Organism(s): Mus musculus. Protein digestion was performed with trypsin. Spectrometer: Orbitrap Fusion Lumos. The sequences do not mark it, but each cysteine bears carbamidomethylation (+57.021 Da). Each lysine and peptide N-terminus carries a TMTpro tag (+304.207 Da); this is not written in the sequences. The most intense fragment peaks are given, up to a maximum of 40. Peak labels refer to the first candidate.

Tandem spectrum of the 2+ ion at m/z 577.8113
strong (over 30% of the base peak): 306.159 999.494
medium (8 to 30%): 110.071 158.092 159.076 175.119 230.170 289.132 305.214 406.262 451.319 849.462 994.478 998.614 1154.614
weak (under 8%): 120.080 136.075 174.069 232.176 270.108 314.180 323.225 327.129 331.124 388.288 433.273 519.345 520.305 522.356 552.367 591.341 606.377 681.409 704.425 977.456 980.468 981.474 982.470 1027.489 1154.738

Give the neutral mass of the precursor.
A neutral mass of 1153.608 Da follows from (m/z − 1.00728) × 2.

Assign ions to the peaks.
175.119 y1 +R, 306.159 y2 +M, 406.262 b1 +T, 519.345 b2 +L, 606.377 b3 +S, 849.462 b5 +QD, 158.092 y1-NH3, 289.132 y2-NH3, 1154.614 precursor, 331.124 internal SQD, 305.214 tag ion

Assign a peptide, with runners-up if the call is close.
TLSQDMR
Match confidence: confident, 99%